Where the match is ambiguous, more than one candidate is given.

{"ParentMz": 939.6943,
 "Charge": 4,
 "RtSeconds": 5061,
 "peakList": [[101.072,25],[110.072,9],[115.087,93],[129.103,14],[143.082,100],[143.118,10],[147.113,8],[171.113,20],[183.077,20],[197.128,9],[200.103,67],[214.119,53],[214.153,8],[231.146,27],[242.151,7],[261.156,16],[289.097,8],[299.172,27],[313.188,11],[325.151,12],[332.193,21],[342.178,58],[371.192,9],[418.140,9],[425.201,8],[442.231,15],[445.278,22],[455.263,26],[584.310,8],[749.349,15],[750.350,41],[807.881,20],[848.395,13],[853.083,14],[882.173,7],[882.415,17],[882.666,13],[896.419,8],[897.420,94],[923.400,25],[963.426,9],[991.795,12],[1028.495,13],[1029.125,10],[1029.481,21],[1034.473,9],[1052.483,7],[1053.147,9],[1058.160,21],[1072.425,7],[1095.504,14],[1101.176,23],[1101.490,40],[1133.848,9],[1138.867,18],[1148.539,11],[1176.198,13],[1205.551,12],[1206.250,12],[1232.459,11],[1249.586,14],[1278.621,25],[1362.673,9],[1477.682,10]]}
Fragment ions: 147.113 (y(1)) | 261.156 (y(2)) | 332.193 (y(3)) | 445.278 (y(4)) | 848.395 (y(7)) | 963.426 (y(8)) | 1148.539 (y(10)) | 1249.586 (y(11)) | 1362.673 (y(12)) | 807.881 (y(14)++) | 1278.621 (y(22)++) | 991.795 (y(25)+++) | 1034.473 (y(26)+++) | 1058.160 (y(27)+++) | 1101.176 (y(28)+++) | 1138.867 (y(29)+++) | 143.082 (b(1)) | 214.119 (b(2)) | 342.178 (b(3)) | 455.263 (b(4)) | 584.310 (b(5)) | 129.103 (y(1)-H2O) | 325.151 (b(3)-NH3) | 115.087 (a(1)) | 200.103 (AQ internal) | 242.151 (QL internal) | 289.097 (QC[Carbamidomethyl] internal) | 299.172 (IAN internal) | 313.188 (AQL internal) | 371.192 (QLE internal) | 418.140 (C[Carbamidomethyl]QE internal) | 442.231 (AQLE internal) | 101.072 (Imm-Q) | 110.072 (Imm-H)
Candidate peptides:
* [Carbamyl]-VAQLEAQC[Carbamidomethyl]QEPC[Carbamidomethyl]KDTVQIHDITGKDC[Carbamidomethyl]QDIANK [0.85]
Modified residues: carbamylation on the N-terminus, carbamidomethylation on C8, carbamidomethylation on C12 and carbamidomethylation on C26
Molecular formula: C153H251N47O57S3
Intensity explained: 60%
Cleavages seen: 18 of 31
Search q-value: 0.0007
Protein: Fibrinogen gamma chain (FGG, P02679)
Residues: 154-185
Neutral mass: 3754.748 Da

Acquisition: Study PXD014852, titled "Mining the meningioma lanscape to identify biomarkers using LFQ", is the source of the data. The origin of the sample is Homo sapiens. Sample conditions: material: brain tumor tissue; clinical group: meningioma. Cleavage enzyme: trypsin. Spectra from Q Exactive, fragmentation method HCD.